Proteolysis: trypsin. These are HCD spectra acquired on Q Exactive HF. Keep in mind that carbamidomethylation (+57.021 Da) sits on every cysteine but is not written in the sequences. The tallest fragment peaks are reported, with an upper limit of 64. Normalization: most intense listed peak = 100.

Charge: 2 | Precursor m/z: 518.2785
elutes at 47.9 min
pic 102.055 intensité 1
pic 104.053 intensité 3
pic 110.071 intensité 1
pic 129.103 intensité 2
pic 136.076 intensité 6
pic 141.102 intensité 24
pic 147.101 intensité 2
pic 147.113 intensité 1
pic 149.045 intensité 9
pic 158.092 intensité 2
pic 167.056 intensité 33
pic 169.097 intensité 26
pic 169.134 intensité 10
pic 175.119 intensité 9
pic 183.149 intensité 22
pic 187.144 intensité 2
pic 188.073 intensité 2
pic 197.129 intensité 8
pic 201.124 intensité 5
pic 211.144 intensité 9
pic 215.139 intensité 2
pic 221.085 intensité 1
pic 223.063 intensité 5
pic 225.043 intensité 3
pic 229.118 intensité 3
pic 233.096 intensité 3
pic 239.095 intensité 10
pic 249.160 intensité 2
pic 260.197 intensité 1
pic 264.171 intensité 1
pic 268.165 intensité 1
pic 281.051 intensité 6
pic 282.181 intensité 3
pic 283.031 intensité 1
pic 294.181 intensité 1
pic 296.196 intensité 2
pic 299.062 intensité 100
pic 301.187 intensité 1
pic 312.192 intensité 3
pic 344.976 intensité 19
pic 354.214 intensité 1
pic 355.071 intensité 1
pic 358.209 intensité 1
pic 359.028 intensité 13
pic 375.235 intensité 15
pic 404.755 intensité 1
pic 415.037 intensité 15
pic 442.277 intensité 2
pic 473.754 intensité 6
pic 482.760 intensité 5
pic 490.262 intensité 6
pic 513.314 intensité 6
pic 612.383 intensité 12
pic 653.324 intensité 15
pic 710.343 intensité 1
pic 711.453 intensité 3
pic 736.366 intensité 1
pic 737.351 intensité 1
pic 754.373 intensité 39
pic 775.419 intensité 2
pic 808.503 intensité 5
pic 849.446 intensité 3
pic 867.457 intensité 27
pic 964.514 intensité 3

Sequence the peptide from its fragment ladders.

Neutral mass 1034.542 Da (precursor m/z 518.2785, 2+).

y ions, from the C-terminus, starting at water plus a proton (19.018):
y1 175.119: +156.101 = R
y3 375.235: +200.116 = possibly L/I + S, or T + V (order not shown)
y4 490.262: +115.027 = D
y5 653.324: +163.062 = Y
y6 754.373: +101.049 = T
y7 867.457: +113.084 = L/I
y8 964.514: +97.057 = P
Final y -> MH+: 71.04 = A

We read the b series from the N-terminus, starting from a proton (1.007):
b2 169.097: +168.090 = possibly A + P (order not shown)
b3 282.181: +113.084 = L/I

These singly charged ions give only part of the sequence: APLTYD<gap 200.116>R. I and L are not distinguished.

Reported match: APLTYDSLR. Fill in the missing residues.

Gap 200.116 -> SL (200.116)
Whole peptide: calculated 1034.540 Da, measured 1034.542.

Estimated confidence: 99%
Annotated peaks:
* 136.076 = Y immonium
* 141.102 = a2
* 158.092 = y1-NH3
* 169.097 = b2
* 175.119 = y1
* 264.171 = b3-H2O
* 282.181 = b3
* 294.181 = internal PLT-H2O
* 312.192 = internal PLT
* 358.209 = y3-NH3
* 375.235 = y3
* 473.754 = y8-H2O(2+)
* 482.760 = y8(2+)
* 490.262 = y4
* 653.324 = y5
* 736.366 = y6-H2O
* 737.351 = y6-NH3
* 754.373 = y6
* 849.446 = y7-H2O
* 867.457 = y7
* 964.514 = y8